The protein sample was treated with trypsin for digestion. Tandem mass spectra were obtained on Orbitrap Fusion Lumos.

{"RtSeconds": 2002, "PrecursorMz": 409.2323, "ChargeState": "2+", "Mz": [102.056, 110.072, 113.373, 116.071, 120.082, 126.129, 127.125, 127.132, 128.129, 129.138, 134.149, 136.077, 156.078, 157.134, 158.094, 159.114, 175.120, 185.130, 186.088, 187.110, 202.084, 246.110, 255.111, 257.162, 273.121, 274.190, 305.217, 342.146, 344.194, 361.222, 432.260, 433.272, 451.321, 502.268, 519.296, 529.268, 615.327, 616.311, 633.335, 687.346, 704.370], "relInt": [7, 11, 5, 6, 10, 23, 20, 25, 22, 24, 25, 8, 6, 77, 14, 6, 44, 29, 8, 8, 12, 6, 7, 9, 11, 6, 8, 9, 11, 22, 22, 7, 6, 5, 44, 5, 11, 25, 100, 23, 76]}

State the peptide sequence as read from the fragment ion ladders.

Taking the precursor at m/z 409.2323 with its charge of 2+, we get a neutral mass of 816.450 Da.

The y series is read from the C-terminus and starts from water plus a proton (19.018):
y1 175.120: +156.102 = R
y2 274.190: +99.070 = V
y3 361.222: +87.032 = S
y4 432.260: +71.038 = A
y5 519.296: +87.036 = S
y6 633.335: +114.039 = N
y7 704.370: +71.035 = A
Last y -> MH+ (whole peptide): 113.09 = L/I

Sequence matched: LANSASVR (theoretical mass 816.445 Da). Telling L from I takes more than these masses.

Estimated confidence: very strong, 99%
Fragment matches: a2 (157.134), y1-NH3 (158.094), internal-SV-CO (159.114), y1 (175.120), b2 (185.130), internal-AN (186.088), internal-SV (187.110), internal-NS (202.084), internal-SAS (246.110), internal-ANS-H2O (255.111), y2-NH3 (257.162), internal-ANS (273.121), y2 (274.190), y3-NH3 (344.194), y3 (361.222), y4 (432.260), y5-NH3 (502.268), y5 (519.296), y6-H2O (615.327), y6-NH3 (616.311), y6 (633.335), y7-NH3 (687.346), y7 (704.370)